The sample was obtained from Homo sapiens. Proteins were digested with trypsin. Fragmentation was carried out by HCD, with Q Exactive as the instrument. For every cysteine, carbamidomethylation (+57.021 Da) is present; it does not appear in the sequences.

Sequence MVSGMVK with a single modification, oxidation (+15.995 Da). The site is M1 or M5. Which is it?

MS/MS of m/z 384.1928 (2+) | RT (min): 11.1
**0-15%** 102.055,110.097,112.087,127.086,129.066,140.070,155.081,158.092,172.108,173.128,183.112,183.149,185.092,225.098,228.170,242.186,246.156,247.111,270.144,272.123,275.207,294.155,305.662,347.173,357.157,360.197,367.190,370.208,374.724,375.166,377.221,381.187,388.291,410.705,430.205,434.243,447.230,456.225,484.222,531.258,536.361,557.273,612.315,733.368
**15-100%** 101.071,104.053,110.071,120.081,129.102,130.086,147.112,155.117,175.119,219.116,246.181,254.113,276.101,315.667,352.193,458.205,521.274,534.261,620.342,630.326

The modification must be on M1, not on M5, to fit y4 at 434.243, y5 at 521.274 and y6 at 620.342. The site of modification is M1; the peptide is M[+15.9949]VSGMVK.

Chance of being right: 99%
Matched peaks: 147.112 is y1, 246.181 is y2, 377.221 is y3, 434.243 is y4, 521.274 is y5, 620.342 is y6, 247.111 is b2, 129.102 is y1-H2O, 130.086 is y1-NH3, 228.170 is y2-H2O, 360.197 is y3-NH3, 183.112 is b2-CH4SO, 270.144 is b3-CH4SO, 458.205 is b5-CH4SO, 557.273 is b6-CH4SO, 219.116 is a2, 352.193 is precursor-CH4SO++, 276.101 is internal SGM, 375.166 is internal VSGM, 104.053 is Imm-M